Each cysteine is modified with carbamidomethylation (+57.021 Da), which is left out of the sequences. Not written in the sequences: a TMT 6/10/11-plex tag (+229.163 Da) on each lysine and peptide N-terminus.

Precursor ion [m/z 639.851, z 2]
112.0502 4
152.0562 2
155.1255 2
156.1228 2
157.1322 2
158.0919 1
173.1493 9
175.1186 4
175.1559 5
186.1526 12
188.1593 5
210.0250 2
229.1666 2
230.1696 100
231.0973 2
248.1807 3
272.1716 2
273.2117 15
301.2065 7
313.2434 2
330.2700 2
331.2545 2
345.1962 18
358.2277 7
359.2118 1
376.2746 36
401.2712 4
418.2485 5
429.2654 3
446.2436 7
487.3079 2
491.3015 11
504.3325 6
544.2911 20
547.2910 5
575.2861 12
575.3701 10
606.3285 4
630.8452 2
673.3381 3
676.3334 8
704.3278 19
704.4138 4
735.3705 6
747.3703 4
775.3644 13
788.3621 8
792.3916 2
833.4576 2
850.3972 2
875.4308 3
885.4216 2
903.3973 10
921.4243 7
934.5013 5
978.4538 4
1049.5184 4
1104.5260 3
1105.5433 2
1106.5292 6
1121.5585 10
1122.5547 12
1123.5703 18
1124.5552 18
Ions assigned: y1 = 376.27; y2 = 504.33; y3 = 575.37; y4 = 704.41; y5 = 833.46; y6 = 934.50; b1 = 345.20; b2 = 446.24; b3 = 575.29; b4 = 704.33; b5 = 775.36; y2-NH3 = 487.31; a2 = 418.25; a3 = 547.29; a4 = 676.33; a5 = 747.37; prec-H2O++ = 630.85; cleaved tag = 230.17
Peptide call: DTQ(deam)EAQK (98%)
Formula: C48[13C]8H93N11[15N]2O20; Matched intensity: 50%; Bond coverage: 6 of 6; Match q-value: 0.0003; Species: Homo sapiens; Order taken from the database: none

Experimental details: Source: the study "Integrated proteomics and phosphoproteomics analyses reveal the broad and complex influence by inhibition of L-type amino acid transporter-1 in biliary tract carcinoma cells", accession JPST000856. The material is from Homo sapiens. Experimental condition: strain: HuCCT1; material: biliary tract cancer cells; extract: whole proteome. Protein cleavage by trypsin. MS used: Q Exactive.